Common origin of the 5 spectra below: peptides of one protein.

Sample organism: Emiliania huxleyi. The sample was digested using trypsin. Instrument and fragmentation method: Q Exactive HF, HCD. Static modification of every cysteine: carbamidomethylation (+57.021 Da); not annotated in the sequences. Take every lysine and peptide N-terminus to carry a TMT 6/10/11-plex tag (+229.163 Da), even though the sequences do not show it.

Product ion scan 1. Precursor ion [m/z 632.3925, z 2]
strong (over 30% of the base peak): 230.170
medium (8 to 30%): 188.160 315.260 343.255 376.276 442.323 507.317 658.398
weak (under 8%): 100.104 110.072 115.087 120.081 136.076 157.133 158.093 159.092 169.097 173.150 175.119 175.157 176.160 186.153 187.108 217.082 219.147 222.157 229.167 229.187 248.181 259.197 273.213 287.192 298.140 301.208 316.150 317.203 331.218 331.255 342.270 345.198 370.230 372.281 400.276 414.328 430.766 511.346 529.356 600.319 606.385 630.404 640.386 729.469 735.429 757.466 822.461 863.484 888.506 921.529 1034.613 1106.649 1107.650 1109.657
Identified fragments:
| m/z | ion |
|---|---|
| 230.170 | intact tag |
| 298.140 | int(VSE-H2O) |
| 315.260 | a1 |
| 316.150 | int(VSE) |
| 343.255 | b1 |
| 376.276 | y1 |
| 414.328 | a2 |
| 442.323 | b2 |
| 507.317 | y2 |
| 511.346 | b3-H2O |
| 529.356 | b3 |
| 606.385 | y3 |
| 630.404 | a4 |
| 640.386 | b4-H2O |
| 658.398 | b4 |
| 729.469 | a5 |
| 735.429 | y4 |
| 757.466 | b5 |
| 822.461 | y5 |
| 888.506 | b6 |
| 921.529 | y6 |
Possible identities:
  IVSEVMK - 99%

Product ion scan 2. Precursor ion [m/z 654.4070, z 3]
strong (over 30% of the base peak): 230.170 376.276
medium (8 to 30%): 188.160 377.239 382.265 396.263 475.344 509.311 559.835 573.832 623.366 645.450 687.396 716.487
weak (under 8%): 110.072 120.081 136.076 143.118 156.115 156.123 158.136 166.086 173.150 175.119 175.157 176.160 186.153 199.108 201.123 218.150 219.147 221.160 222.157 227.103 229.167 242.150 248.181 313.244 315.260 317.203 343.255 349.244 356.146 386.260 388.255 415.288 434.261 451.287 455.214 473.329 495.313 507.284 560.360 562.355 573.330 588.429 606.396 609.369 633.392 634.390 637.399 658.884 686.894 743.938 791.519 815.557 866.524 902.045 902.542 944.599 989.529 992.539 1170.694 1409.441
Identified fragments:
| m/z | ion |
|---|---|
| 120.081 | Imm-F |
| 199.108 | int(PE-CO) |
| 227.103 | int(PE) |
| 230.170 | intact tag |
| 242.150 | int(AGL) |
| 349.244 | a1 |
| 356.146 | int(PEE) |
| 376.276 | y1 |
| 377.239 | b1 |
| 396.263 | b3^2 |
| 415.288 | int(GK) |
| 434.261 | b2 |
| 455.214 | int(PEEV) |
| 475.344 | y2 |
| 509.311 | b5^2 |
| 573.832 | b6^2 |
| 588.429 | y3 |
| 623.366 | b7^2 |
| 645.450 | y4 |
| 658.884 | b8^2 |
| 687.396 | b9^2 |
| 716.487 | y5 |
| 743.938 | b10^2 |
| 791.519 | b3 |
| 815.557 | y6 |
| 944.599 | y7 |
| 1170.694 | y9 |
Possible identities:
  FGKPEEVAGLVK - 99%

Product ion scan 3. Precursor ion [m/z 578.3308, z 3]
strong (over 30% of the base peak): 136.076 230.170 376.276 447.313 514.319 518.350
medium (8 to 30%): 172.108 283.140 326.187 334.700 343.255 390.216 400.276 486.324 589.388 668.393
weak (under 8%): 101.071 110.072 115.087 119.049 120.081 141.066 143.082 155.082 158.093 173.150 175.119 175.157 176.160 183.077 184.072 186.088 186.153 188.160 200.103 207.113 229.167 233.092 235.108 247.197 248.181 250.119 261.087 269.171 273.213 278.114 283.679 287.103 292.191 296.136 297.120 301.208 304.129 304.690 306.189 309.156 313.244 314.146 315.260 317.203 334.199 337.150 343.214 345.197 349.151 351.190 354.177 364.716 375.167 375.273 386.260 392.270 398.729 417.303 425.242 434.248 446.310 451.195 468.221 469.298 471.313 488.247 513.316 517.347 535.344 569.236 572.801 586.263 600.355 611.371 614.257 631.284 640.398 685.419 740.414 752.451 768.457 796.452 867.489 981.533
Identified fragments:
| m/z | ion |
|---|---|
| 101.071 | Imm-Q |
| 115.087 | int(AA-CO) |
| 136.076 | Imm-Y |
| 143.082 | int(AA) |
| 155.082 | int(PG) |
| 158.093 | int(GQ-CO) |
| 172.108 | int(QA-CO) |
| 186.088 | int(GQ) |
| 200.103 | int(QA) |
| 207.113 | int(YA-CO) |
| 230.170 | intact tag |
| 235.108 | int(YA) |
| 250.119 | int(NY-CO) |
| 278.114 | int(NY) |
| 283.140 | int(PGQ) |
| 314.146 | int(QAN) |
| 315.260 | a1 |
| 343.255 | b1 |
| 349.151 | int(ANY) |
| 354.177 | int(PGQA) |
| 376.276 | y1 |
| 400.276 | b2 |
| 425.242 | y6-NH3^2 |
| 447.313 | y2 |
| 468.221 | int(PGQAN) |
| 486.324 | a3 |
| 514.319 | b3 |
| 518.350 | y3 |
| 589.388 | y4 |
| 611.371 | b4 |
| 631.284 | int(PGQANY) |
| 640.398 | a5 |
| 668.393 | b5 |
| 752.451 | y5 |
| 768.457 | a6 |
| 796.452 | b6 |
| 867.489 | b7 |
| 981.533 | b8 |
Possible identities:
  IGNPGQANYAAAK - 99%

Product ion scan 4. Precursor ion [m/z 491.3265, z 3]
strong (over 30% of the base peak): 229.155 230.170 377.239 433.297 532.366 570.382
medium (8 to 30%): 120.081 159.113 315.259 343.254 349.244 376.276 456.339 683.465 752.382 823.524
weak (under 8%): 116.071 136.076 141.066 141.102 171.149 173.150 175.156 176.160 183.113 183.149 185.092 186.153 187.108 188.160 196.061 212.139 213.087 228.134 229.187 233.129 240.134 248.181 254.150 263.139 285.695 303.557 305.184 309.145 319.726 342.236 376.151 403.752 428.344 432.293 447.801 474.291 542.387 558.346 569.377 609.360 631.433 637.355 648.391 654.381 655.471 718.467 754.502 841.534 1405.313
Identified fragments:
| m/z | ion |
|---|---|
| 159.113 | int(SV-CO) |
| 187.108 | int(SV) |
| 228.134 | int(IN) |
| 230.170 | intact tag |
| 315.259 | a1 |
| 343.254 | b1 |
| 376.276 | y1 |
| 428.344 | a2 |
| 433.297 | y2 |
| 456.339 | b2 |
| 532.366 | y3 |
| 542.387 | a3 |
| 570.382 | b3 |
| 631.433 | y4 |
| 655.471 | a4 |
| 683.465 | b4 |
| 718.467 | y5 |
| 754.502 | b5 |
| 823.524 | b6-H2O |
| 841.534 | b6 |
Possible identities:
  IINIASVVGK - 99%

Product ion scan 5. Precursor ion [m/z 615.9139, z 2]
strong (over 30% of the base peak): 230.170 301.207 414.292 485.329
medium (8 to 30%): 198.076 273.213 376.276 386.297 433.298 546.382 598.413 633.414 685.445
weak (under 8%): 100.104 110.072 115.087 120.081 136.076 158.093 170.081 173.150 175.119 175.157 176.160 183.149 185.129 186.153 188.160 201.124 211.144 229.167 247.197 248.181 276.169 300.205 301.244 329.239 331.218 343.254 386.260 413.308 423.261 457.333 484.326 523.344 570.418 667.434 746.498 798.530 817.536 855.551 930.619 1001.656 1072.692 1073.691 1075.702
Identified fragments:
| m/z | ion |
|---|---|
| 185.129 | int(IA) |
| 201.124 | int(LS) |
| 230.170 | intact tag |
| 273.213 | a1 |
| 301.207 | b1 |
| 376.276 | y1 |
| 386.297 | a2 |
| 414.292 | b2 |
| 433.298 | y2 |
| 457.333 | a3 |
| 485.329 | b3 |
| 546.382 | y3 |
| 570.418 | a4 |
| 598.413 | b4 |
| 633.414 | y4 |
| 667.434 | b5-H2O |
| 685.445 | b5 |
| 746.498 | y5 |
| 798.530 | b6 |
| 817.536 | y6 |
| 855.551 | b7 |
| 930.619 | y7 |
Possible identities:
  AIALSLGK - 99%

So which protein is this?
3-oxoacyl-[acyl-carrier-protein] reductase (EMIHUDRAFT_438770, R1CUW5).

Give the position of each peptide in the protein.
AIALSLGK (58-65), IINIASVVGK (176-185), IGNPGQANYAAAK (186-198), IVSEVMK (239-245), FGKPEEVAGLVK (252-263).

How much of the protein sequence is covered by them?
Out of 290 residues, 50; that is 17%.